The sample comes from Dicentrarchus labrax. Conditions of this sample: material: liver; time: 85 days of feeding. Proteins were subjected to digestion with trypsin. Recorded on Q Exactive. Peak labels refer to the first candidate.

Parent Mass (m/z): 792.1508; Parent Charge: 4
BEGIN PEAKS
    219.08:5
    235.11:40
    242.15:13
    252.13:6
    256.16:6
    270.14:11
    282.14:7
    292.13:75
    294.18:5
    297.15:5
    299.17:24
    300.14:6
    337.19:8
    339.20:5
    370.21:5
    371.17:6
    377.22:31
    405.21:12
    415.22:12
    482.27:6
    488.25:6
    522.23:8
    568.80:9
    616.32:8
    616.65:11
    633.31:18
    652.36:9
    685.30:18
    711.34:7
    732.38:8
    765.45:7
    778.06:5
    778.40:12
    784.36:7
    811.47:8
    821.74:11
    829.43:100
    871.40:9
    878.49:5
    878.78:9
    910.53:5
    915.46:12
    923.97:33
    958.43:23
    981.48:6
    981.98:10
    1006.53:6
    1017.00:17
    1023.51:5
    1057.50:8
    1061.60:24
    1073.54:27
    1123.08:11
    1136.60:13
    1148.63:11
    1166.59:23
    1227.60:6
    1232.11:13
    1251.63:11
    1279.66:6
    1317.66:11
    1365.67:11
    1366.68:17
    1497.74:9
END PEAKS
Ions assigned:
m/z 829.43: y(7)
m/z 292.13: b(3)
m/z 235.11: b(2)
m/z 923.97: y(16)(2+)
m/z 377.22: a(4)
m/z 1073.54: y(19)(2+)
m/z 299.17: int(GLQ)
m/z 1166.59: y(21)(2+)
m/z 633.31: y(5)
m/z 1017.00: y(18)(2+)
m/z 1366.68: y(12) 13C
m/z 1232.11: y(22)(2+)
m/z 242.15: int(LQ)
m/z 1136.60: y(10)
m/z 778.40: y(21)(3+) 13C
m/z 915.46: y(16)-NH3(2+)
m/z 415.22: y(7)(2+)
m/z 405.21: b(4)
m/z 1365.67: y(12)
m/z 821.74: y(22)(3+)
m/z 1251.63: y(11)
m/z 1123.08: y(20)(2+)
m/z 616.65: y(16)(3+) 13C
m/z 981.98: y(17)(2+) 13C
m/z 568.80: y(10)(2+)
m/z 616.32: y(16)(3+)
m/z 732.38: y(6)
m/z 482.27: int(DIRP)
m/z 981.48: y(17)(2+)
m/z 1023.51: y(9)
m/z 370.21: int(AGLQ)
m/z 219.08: int(MS)
m/z 778.06: y(21)(3+)
Possible sequences: {"YAGLQGLMSVLADIRPN(+0.98)NDLGHPVC(+57.02)ANLR": "more likely than not", "YAGLQGLMSVLADIRPNN(+0.98)DLGHPVC(+57.02)ANLR": "less likely"}
Protein match: Glycogen debranching enzyme (agla, A0A8C4DB78)
Location: 941-969
Observed mass: 3164.574 Da